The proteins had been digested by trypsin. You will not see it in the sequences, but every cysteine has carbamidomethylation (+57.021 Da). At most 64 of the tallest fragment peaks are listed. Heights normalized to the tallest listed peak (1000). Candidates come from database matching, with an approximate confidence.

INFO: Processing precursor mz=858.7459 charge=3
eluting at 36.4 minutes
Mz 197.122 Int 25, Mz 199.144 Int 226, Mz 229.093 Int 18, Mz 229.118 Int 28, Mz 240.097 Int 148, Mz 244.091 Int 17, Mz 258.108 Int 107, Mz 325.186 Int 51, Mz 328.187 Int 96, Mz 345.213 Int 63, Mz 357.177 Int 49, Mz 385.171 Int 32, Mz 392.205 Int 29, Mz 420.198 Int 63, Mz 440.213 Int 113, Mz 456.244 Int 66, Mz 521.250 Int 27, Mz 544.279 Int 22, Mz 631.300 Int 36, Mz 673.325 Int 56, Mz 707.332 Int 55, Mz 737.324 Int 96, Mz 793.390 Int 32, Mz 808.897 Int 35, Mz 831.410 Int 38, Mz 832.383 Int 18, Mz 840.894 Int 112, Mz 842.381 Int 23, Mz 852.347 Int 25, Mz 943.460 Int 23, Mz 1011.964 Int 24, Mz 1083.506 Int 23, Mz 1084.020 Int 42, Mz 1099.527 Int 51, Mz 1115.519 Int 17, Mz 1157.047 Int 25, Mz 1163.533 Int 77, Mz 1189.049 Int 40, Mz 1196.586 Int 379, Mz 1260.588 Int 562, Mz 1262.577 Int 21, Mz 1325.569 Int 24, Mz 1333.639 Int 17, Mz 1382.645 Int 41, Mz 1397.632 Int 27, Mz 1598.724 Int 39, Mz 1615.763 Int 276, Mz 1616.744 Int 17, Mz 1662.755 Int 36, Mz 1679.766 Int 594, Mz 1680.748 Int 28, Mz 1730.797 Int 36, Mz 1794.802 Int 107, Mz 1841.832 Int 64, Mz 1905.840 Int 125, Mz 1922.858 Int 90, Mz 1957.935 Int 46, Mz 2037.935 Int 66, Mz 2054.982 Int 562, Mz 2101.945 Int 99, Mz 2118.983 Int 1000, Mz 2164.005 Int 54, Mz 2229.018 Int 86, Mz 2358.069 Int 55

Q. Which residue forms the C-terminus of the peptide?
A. The residue is arginine (R).

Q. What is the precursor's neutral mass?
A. 2573.216 Da, obtained as 3 × (m/z − 1.00728).

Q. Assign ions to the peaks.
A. 521.25 = y4; 737.32 = y6 +SE; 852.35 = y7 +D; 1163.53 = y10 +PTL; 1260.59 = y11 +P; 1397.63 = y12 +H; 1679.77 = y15 +PAN; 1794.80 = y16 +D; 1922.86 = y17 +Q; 2118.98 = y19 +PV; 199.14 = b2 +VV; 328.19 = b3 +E; 456.24 = b4 +Q; 673.33 = y6-64; 1196.59 = y11-64; 1333.64 = y12-64; 1662.76 = y15-17; 1730.80 = y16-64; 1905.84 = y17-17; 1957.94 = y18-64; 2054.98 = y19-64; 2101.95 = y19-17; 2229.02 = y20-18; 1115.52 = y20-17^2; 2358.07 = y21-18; 229.12 = int VE; 240.10 = int EQ-18; 244.09 = int QD; 258.11 = int EQ; 325.19 = int QPV; 357.18 = int VEQ; 420.20 = int PANH; 440.21 = int PVQD

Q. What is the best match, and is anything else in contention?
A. VVEQPVQDPANHPPTLDSEAQM(ox)R
Estimated probability: 99%
Other contenders: none close

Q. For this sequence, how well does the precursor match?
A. A theoretical m/z of 858.7466 puts the error at -0.8 ppm.

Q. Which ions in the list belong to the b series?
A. b2, b3 and b4.